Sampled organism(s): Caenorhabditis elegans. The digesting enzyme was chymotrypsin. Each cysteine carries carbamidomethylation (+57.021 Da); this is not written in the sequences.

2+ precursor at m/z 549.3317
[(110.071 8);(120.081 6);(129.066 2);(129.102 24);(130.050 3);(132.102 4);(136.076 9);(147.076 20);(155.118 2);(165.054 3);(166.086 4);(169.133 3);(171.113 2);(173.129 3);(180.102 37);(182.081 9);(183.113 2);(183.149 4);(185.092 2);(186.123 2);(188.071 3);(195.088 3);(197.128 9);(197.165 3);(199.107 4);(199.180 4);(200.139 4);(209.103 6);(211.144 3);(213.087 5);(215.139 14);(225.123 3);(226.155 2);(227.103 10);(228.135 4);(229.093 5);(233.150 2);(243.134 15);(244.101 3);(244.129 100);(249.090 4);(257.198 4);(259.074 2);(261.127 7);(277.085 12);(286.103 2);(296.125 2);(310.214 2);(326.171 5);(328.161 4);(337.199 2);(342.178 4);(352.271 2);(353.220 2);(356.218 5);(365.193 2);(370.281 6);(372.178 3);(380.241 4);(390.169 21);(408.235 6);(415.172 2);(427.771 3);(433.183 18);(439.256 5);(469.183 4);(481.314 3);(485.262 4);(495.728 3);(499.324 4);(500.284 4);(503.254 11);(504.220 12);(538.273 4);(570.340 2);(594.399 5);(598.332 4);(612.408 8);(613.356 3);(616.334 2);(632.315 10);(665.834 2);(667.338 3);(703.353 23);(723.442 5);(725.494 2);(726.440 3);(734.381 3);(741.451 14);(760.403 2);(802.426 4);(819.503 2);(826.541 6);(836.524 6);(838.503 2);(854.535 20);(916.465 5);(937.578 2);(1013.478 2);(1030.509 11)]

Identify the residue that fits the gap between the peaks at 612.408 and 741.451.
Observed difference: 129.043. Matching residue: glutamate (E). Residue mass: 129.043.

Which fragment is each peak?
y1 147.076; y2 244.129; b2 257.198; b3 370.281; b4 499.324; b5 612.408; b6 741.451; b7 854.535; b7++ 427.771; y1-H2O 129.066; y1-NH3 130.050; y2-NH3 227.103; b3-H2O 352.271; b4-H2O 481.314; b5-H2O 594.399; b6-H2O 723.442; b7-H2O 836.524; a7 826.541; internal-IEL 356.218; internal-ELE 372.178; internal-IELE 485.262

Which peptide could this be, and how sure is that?
* KKIELELPQ | high, 99%

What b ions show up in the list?
b2, b3, b4, b5, b6 and b7.

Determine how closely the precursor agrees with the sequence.
We calculate m/z 549.3319, so the error is -0.3 ppm.

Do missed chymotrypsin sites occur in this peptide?
1 found, after L5.

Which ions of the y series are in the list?
y1 and y2.